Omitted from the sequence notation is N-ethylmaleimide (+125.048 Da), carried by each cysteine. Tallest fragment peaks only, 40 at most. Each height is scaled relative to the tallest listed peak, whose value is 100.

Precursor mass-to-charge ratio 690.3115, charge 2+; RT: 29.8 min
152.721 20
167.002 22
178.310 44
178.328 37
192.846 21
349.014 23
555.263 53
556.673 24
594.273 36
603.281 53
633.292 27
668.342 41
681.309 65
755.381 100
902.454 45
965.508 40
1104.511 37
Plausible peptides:
1. SSTDSFSLEHNR	0.99
Modifications: none | Chemical formula: C56H86N18O23 | Calculated mass: 1378.6113 Da | Precursor error: -2.1 ppm | Share of listed intensity explained: 62% | Bonds covered: 6 of 11 | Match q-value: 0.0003 | Precursor neutral mass: 1378.608 Da
Labelled peaks:
mz,ion
555.26,y4
594.27,y10-H2O^2+
603.28,y10^2+
668.34,y5
681.31,prec-H2O^2+
755.38,y6
902.45,y7
1104.51,y9

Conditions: Species listed for the study: Yarrowia lipolytica and Rhodotorula toruloides. Proteins were digested with trypsin. Tandem mass spectra were obtained by HCD.